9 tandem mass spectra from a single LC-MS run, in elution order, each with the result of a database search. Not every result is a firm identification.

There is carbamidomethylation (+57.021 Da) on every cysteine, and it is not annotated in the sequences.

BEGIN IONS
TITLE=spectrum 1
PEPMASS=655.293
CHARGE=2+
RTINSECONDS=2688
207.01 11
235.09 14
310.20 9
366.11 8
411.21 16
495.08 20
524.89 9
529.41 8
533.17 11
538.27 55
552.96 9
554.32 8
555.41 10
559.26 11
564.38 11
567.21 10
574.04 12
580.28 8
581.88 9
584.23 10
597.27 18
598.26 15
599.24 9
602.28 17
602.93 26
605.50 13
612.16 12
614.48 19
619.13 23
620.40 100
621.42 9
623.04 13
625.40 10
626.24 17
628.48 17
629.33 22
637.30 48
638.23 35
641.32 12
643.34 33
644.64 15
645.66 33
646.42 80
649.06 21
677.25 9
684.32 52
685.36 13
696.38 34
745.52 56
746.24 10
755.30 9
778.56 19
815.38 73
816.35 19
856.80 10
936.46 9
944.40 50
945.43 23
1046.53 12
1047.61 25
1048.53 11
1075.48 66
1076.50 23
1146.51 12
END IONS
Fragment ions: 310.20 (y_2), 411.21 (y_3), 597.27 (y_5), 684.32 (y_6), 815.38 (y_7), 944.40 (y_8), 1075.48 (y_9), 538.27 (y_9^2), 1146.51 (y_10), 235.09 (b_2), 366.11 (b_3), 495.08 (b_4), 626.24 (b_5), 580.28 (y_5-NH3), 207.01 (a_2), 646.42 (prec-H2O^2), 685.36 (y_6 M+1), 816.35 (y_7 M+1), 945.43 (y_8 M+1), 1076.50 (y_9 M+1)
Peptide call: YAMEMSSVTYK (0.98)
Modifications: none
Bond coverage: 8 of 10
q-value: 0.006

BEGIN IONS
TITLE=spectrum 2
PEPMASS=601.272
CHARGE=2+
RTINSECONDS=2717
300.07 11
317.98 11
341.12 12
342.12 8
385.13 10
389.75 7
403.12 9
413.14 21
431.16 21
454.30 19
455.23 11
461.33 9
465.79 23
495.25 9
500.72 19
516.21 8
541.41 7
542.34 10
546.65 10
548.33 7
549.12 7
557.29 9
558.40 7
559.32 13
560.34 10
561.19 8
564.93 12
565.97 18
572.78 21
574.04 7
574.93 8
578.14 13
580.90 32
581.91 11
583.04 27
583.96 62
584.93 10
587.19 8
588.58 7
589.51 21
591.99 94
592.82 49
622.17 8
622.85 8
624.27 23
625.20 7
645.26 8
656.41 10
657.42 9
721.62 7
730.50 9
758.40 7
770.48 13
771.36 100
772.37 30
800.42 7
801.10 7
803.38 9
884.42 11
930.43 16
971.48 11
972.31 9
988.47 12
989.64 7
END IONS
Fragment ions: 461.33 (y_4), 624.27 (y_5), 771.36 (y_6), 884.42 (y_7), 971.48 (y_8), 317.98 (b_3), 431.16 (b_4), 578.14 (b_5), 300.07 (b_3-H2O), 413.14 (b_4-H2O), 403.12 (a_4), 591.99 (prec-H2O^2), 625.20 (y_5 M+1), 772.37 (y_6 M+1), 972.31 (y_8 M+1)
Peptide call: DDSIFYNEAK (0.90)
Modifications: none
Bond coverage: 5 of 9
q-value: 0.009

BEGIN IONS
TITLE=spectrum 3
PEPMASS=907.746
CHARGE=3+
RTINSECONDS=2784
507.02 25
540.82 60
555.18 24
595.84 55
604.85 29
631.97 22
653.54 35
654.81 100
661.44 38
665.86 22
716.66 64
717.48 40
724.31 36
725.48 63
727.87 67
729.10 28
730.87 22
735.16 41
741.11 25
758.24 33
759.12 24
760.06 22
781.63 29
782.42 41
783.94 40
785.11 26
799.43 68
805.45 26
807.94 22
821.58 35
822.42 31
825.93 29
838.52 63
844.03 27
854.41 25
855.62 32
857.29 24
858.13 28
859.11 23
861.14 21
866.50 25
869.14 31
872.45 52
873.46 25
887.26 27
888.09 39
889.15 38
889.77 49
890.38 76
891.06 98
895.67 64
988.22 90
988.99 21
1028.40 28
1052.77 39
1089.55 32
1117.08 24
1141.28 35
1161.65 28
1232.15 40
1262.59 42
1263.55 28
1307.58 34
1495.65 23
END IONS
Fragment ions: 604.85 (y_11^2), 661.44 (y_12^2), 725.48 (y_13^2), 838.52 (y_15^2), 895.67 (y_16^2), 988.22 (y_18^2), 1052.77 (y_19^2), 1117.08 (y_20^2), 1232.15 (y_22^2), 821.58 (b_14^2), 1028.40 (b_9-H2O), 1495.65 (b_13-H2O), 861.14 (b_15-H2O^2)
Peptide call: EEDDEEGQNLLQIQPGHESNPSQK (0.90)
Modifications: none
Bond coverage: 10 of 23
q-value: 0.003

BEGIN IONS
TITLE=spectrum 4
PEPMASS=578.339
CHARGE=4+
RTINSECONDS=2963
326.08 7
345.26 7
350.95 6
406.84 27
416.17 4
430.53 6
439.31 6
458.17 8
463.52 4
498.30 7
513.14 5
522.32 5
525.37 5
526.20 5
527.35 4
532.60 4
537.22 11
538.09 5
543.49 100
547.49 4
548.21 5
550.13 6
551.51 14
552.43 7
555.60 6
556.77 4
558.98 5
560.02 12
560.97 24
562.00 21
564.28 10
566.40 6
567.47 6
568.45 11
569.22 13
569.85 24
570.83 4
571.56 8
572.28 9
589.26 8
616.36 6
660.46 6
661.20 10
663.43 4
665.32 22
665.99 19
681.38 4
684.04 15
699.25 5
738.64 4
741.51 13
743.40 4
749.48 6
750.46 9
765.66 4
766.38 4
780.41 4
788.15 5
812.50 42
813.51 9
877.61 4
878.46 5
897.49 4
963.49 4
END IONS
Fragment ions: -
Peptide call: unknown

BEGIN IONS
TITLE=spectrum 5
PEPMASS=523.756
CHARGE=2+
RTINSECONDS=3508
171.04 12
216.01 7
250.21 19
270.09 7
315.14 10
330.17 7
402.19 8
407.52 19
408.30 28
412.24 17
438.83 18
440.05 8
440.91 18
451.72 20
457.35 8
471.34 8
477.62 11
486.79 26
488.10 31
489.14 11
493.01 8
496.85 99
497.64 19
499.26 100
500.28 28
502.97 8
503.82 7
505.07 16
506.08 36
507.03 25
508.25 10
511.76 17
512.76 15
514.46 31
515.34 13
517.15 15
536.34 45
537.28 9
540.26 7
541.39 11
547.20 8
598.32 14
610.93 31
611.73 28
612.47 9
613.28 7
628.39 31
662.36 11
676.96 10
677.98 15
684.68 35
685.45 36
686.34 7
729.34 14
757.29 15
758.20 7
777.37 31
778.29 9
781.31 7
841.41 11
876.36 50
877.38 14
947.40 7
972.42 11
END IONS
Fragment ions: 547.20 (y_3), 662.36 (y_4), 777.37 (y_5), 876.36 (y_6), 438.83 (y_6^2), 947.40 (y_7), 171.04 (b_2), 270.09 (b_3), 514.46 (prec-H2O^2), 778.29 (y_5 M+1), 877.38 (y_6 M+1)
Peptide call: VAVDDWWR (0.90)
Modifications: none
Bond coverage: 5 of 7
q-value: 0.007

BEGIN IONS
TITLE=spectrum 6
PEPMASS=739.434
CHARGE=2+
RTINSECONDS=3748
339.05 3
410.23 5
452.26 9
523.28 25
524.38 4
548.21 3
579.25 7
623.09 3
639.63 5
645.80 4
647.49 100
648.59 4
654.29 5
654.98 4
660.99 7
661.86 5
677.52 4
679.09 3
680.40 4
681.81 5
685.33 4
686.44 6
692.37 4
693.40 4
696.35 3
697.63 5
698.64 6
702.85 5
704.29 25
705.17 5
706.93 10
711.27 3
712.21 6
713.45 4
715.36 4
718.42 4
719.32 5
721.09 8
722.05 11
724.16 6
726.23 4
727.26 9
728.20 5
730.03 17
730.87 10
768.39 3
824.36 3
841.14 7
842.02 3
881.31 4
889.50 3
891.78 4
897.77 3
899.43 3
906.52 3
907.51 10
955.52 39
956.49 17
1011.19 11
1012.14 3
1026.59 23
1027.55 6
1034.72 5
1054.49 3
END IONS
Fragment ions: 955.52 (y_9), 1026.59 (y_10), 647.49 (y_13^2), 704.29 (y_14^2), 452.26 (b_5), 523.28 (b_6), 727.26 (y_7-H2O), 715.36 (b_8-H2O), 524.38 (b_6 M+1), 728.20 (y_7-H2O M+1), 956.49 (y_9 M+1), 1027.55 (y_10 M+1)
Peptide call: ALPAVAPLPALTESK (0.55)

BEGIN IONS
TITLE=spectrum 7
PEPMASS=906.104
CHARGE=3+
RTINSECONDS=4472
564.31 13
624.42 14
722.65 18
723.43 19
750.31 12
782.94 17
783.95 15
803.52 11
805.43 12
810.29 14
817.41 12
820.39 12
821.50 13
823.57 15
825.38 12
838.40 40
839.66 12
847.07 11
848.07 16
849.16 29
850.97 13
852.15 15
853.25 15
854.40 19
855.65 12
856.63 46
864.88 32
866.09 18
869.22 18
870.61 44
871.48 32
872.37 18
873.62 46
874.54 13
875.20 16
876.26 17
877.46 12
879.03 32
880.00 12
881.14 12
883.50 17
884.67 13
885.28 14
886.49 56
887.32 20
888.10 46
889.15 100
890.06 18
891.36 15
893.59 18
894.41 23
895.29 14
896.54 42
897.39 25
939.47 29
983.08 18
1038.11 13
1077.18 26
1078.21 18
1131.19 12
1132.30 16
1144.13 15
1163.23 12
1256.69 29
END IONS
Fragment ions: -
Peptide call: unassigned

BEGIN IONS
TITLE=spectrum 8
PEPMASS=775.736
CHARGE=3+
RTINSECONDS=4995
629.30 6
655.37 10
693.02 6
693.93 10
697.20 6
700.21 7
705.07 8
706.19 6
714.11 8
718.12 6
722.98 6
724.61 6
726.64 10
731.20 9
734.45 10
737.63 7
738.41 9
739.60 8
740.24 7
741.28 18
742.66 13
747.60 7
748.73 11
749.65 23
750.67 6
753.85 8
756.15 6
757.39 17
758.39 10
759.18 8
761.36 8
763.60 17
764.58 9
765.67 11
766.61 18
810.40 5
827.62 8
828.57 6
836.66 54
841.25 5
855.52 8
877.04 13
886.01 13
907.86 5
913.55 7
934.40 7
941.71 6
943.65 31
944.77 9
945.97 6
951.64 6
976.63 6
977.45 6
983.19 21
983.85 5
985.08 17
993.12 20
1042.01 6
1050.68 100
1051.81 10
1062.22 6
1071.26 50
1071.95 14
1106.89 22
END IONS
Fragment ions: 629.30 (y_5), 742.66 (y_6), 855.52 (y_7), 705.07 (y_12^2), 877.04 (y_16^2), 941.71 (y_17^2), 985.08 (y_18^2), 1071.26 (y_20^2), 1106.89 (y_21^2), 731.20 (b_8), 913.55 (b_18^2)
Peptide call: IAGDSEGTSVHATEDLLELVLR (0.90)
Modifications: none
Bond coverage: 11 of 21
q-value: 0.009

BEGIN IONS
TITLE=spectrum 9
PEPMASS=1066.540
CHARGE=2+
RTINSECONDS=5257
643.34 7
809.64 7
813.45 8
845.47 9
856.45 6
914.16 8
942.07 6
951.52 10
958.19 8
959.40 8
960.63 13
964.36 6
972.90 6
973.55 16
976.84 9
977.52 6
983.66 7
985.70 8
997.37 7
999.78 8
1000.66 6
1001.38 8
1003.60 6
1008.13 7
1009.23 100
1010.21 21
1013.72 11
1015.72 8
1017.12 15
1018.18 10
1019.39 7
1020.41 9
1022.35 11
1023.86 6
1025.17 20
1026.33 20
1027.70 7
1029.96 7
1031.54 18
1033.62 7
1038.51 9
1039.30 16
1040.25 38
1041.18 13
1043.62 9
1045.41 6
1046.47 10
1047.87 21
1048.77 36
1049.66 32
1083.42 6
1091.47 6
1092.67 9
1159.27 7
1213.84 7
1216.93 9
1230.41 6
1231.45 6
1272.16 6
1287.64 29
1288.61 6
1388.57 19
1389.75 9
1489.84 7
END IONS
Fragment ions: -
Peptide call: no peptide assigned

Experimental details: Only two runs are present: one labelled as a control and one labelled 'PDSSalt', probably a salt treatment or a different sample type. Digestion of the proteins employed trypsin. MS/MS fragmentation: CID. Fragment masses are of low resolution, good to about 0.5 m/z.